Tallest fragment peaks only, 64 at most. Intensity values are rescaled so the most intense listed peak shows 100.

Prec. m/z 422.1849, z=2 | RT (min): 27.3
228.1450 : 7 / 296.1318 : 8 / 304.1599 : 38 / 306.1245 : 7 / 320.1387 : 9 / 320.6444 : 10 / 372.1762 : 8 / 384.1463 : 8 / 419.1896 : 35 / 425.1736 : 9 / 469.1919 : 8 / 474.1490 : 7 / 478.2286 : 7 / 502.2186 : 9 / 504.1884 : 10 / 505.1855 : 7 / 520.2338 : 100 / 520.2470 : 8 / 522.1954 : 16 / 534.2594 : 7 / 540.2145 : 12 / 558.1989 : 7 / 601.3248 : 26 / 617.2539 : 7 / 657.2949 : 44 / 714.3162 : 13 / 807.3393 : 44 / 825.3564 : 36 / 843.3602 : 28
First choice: EGHTDER [99%]
Modifications: none | Molecular formula: C32H50N12O15 | Monoisotopic mass: 842.3519 Da | Share of listed intensity explained: 60% | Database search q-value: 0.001 | Neutral mass: 842.355 Da | Order not fixed by the main ion series: E6-R7
Peak labels:
228.1450 : 7 <n/a> / 296.1318 : 8 <a3> / 304.1599 : 38 <y2> / 306.1245 : 7 <b3-H2O> / 320.1387 : 9 <n/a> / 320.6444 : 10 <n/a> / 372.1762 : 8 <n/a> / 384.1463 : 8 <n/a> / 419.1896 : 35 <y3> / 425.1736 : 9 <b4> / 469.1919 : 8 <n/a> / 474.1490 : 7 <n/a> / 478.2286 : 7 <n/a> / 502.2186 : 9 <y4-H2O> / 504.1884 : 10 <n/a> / 505.1855 : 7 <n/a> / 520.2338 : 100 <y4> / 520.2470 : 8 <n/a> / 522.1954 : 16 <b5-H2O> / 534.2594 : 7 <n/a> / 540.2145 : 12 <b5> / 558.1989 : 7 <n/a> / 601.3248 : 26 <n/a> / 617.2539 : 7 <n/a> / 657.2949 : 44 <y5> / 714.3162 : 13 <y6> / 807.3393 : 44 <n/a> / 825.3564 : 36 <n/a> / 843.3602 : 28 <precursor>

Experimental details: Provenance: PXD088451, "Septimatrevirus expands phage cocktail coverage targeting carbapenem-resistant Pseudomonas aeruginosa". Digestion protease: trypsin. Acquisition was done on timsTOF HT.